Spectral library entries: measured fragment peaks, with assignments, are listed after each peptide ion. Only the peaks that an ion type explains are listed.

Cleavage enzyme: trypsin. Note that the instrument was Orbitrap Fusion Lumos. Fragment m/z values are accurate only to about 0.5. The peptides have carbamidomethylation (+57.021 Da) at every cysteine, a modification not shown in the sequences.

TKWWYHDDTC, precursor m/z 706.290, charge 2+
	110.14 / 30 imm(H)
	159.06 / 31 imm(W)
	179.10 / 66 y1
	212.16 / 28 b2-18
	230.13 / 62 b2
	280.13 / 27 y2
	398.31 / 8 b3-18
	416.27 / 64 b3
	602.27 / 14 b4
	629.18 / 20 y5-18
	647.21 / 100 y5
	765.35 / 8 b5
	792.21 / 8 y6-18
	810.31 / 61 y6
	902.45 / 11 b6
Conf.: 98%

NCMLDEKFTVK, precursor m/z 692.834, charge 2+
	104.13 / 22 imm(M)
	129.06 / 35 y1-18
	147.15 / 40 y1
	228.15 / 7 y2-18
	246.17 / 14 y2
	258.09 / 12 b2-17
	275.10 / 100 b2
	347.25 / 19 y3
	388.18 / 7 b3-18
	406.06 / 30 b3
	490.33 / 10 y8(2+)
	494.40 / 55 y4
	502.22 / 10 b4-17
	555.72 / 13 y9(2+)
	605.35 / 11 y5-17
	622.33 / 18 y5
	635.85 / 17 y10(2+)
	751.53 / 22 y6
	866.39 / 37 y7
	979.45 / 17 y8
	1110.52 / 4 y9
Conf.: 99%

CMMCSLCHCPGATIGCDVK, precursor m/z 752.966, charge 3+
	104.06 / 29 imm(M)
	109.96 / 15 imm(H)
	129.08 / 31 y1-18
	133.00 / 54 a1
	147.12 / 35 y1
	246.15 / 43 y2
	264.13 / 100 a2
	292.08 / 87 b2
	343.17 / 12 y3-18
	361.12 / 16 y3
	423.18 / 53 b3
	521.24 / 18 y4
	578.20 / 77 y5
	652.17 / 11 b5-18
	658.12 / 22 y12(2+)
	691.29 / 35 y6
	692.18 / 10 y6 13C
	737.83 / 18 y13(2+)
	792.35 / 14 y7
	837.95 / 13 y15(2+)
	917.99 / 6 y16(2+)
	920.35 / 20 y9
Conf.: 99%

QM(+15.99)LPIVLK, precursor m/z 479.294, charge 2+
	101.09 / 4 a1
	129.12 / 29 y1-18
	147.09 / 54 y1
	242.19 / 7 y2-18
	258.06 / 8 b2-18
	259.07 / 83 b2-17
	276.14 / 17 b2
	285.20 / 13 y5(2+)
	359.24 / 31 y3
	371.15 / 16 b3-18
	372.08 / 16 b3-17
	389.24 / 8 b3
	469.14 / 6 b4-17
	470.31 / 40 p-18(2+)
	472.38 / 11 y4
	569.30 / 100 y5
	570.25 / 9 y5 13C
	581.34 / 33 b5-18
	599.24 / 5 b5
	664.42 / 2 y6-18
	680.34 / 32 b6-18
	681.22 / 4 b6-18 13C
	682.42 / 47 y6
	698.36 / 4 b6
	793.46 / 9 b7-18
Conf.: 99%